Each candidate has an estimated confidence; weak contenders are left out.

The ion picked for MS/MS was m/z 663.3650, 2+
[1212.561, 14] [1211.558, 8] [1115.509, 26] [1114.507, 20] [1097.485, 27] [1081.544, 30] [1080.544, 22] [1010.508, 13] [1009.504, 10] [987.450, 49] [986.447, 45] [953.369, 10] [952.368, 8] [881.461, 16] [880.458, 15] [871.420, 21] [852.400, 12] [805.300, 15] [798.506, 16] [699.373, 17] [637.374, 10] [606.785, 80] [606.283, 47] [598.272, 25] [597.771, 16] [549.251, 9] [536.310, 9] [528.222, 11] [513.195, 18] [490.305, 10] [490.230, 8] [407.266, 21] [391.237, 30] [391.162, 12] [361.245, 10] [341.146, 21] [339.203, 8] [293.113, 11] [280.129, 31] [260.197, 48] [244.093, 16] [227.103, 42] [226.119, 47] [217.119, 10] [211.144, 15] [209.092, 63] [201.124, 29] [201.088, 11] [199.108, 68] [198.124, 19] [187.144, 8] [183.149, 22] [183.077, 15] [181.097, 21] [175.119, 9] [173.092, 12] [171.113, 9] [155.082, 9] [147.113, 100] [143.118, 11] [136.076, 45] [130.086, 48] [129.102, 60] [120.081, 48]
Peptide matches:
#1 (ac)-YGQHPNIITLK: fairly high, 85%
Mods: acetylation on the N-terminus | Formula: C61H96N16O17 | Theoretical neutral mass: 1324.7139 Da | Precursor error: +1.1 ppm | Bonds covered: 6 of 10 | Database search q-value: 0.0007 | Measured neutral mass: 1324.715 Da | Order not shown by the fragments: Y1-Q3, P5-I7
What each peak is: y1 (147.113), y1-H2O (129.102), y1-NH3 (130.086), y2 (260.197), immonium Y (136.076), y7 (798.506), b7 (852.400), b3 (391.162), b4 (528.222), y3 (361.245)

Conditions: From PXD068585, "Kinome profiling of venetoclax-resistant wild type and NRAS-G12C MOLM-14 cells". Origin (species): Homo sapiens. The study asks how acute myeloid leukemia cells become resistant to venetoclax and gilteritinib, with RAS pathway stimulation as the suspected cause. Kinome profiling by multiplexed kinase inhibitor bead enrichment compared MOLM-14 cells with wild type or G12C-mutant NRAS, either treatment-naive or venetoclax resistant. Sample details: strain: MOLM-14; material: cells; genotype: NRAS G12C; extract: multiplexed kinase inhibitor bead enrichment. The proteins had been digested by trypsin. Instrument and fragmentation method: Q Exactive HF, HCD.